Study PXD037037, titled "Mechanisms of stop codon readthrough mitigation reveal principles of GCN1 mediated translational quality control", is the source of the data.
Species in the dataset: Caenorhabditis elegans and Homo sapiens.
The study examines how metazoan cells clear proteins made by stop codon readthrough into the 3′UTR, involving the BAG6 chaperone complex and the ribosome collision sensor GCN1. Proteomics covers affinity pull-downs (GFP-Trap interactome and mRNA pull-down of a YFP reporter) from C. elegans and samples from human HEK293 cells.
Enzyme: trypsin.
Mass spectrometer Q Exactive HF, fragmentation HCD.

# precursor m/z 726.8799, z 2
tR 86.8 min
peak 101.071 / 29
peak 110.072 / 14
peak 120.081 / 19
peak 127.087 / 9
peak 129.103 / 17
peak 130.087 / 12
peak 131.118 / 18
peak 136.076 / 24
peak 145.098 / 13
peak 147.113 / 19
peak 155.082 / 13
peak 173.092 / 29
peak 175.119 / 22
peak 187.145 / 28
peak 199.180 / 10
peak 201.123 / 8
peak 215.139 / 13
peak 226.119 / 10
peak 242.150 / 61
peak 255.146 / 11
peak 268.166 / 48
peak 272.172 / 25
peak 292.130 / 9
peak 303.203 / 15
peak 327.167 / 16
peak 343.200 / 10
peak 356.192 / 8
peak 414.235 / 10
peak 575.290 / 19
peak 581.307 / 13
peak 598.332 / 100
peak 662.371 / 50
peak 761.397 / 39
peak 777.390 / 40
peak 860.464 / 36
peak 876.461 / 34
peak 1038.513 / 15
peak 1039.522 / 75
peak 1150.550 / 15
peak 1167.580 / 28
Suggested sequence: unknown
Observed mass: 1451.745 Da